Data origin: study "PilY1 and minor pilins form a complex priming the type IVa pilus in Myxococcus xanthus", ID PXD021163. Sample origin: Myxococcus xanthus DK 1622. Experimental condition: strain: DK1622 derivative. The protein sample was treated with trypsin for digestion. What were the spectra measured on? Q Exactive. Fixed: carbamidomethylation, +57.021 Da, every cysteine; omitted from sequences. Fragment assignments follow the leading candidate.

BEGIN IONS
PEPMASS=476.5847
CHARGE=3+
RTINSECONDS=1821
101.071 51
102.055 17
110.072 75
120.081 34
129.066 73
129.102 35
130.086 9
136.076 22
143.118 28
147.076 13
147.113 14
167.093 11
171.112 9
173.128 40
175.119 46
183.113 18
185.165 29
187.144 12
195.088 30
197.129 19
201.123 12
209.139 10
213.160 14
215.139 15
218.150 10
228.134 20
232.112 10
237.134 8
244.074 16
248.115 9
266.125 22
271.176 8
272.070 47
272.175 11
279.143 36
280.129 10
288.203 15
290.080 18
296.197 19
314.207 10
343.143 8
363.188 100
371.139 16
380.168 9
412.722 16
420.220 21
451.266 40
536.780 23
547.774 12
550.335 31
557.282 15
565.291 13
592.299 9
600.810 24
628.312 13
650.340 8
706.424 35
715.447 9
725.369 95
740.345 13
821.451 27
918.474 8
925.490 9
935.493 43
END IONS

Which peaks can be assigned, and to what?
y1 at 175.119, y2 at 288.203, y3 at 451.266, y4 at 550.335, y6 at 706.424, y7 at 821.451, y8 at 935.493, y9^2 at 536.780, y10^2 at 565.291, y11^2 at 600.810, y12^2 at 650.340, b2 at 129.066, b3 at 228.134, y2-17 at 271.176, y8-17 at 918.474, y11-17^2 at 592.299, a2 at 101.071, internal AGH at 266.125, internal AGHN at 380.168, Imm-H at 110.072, Imm-Y at 136.076

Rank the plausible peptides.
GAVAGHNDGVVYIR
Chance of being right: 99%